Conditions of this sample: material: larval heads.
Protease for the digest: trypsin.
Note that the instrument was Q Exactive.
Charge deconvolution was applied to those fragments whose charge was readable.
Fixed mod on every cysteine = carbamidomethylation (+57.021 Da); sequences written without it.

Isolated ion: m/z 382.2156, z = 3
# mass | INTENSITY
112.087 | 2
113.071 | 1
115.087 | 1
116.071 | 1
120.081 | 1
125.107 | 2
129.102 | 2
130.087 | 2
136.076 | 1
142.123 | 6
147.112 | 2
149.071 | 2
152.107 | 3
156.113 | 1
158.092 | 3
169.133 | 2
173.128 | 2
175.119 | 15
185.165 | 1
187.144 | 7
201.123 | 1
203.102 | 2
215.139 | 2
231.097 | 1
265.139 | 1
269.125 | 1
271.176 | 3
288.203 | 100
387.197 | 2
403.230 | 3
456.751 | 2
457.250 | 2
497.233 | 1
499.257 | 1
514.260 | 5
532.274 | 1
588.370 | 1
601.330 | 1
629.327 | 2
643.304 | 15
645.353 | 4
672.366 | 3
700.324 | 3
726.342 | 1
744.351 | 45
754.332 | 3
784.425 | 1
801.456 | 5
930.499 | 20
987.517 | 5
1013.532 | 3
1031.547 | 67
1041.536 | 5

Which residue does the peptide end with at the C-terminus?
R, arginine.

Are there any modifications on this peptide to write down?
No, there is none to report.

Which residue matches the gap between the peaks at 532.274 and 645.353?
A difference of 113.079 is observed; it matches leucine or isoleucine (L/I), residue mass 113.084.

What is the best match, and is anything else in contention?
LTERLEDLR (99%)

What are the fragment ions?
imm. R-17 112.087
y1-17 158.092
y1 175.119
a2 187.144
internal TE-28 203.102
b2 215.139
internal TE 231.097
y2-17 271.176
y2 288.203
internal TER 387.197
y3 403.230
y7-18^2 456.751
y4-18 514.260
y4 532.274
y5 645.353
y6-17 784.425
y6 801.456
y7 930.499
y8-18 1013.532
y8 1031.547

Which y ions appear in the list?
y1, y2, y3, y4, y5, y6, y7 and y8.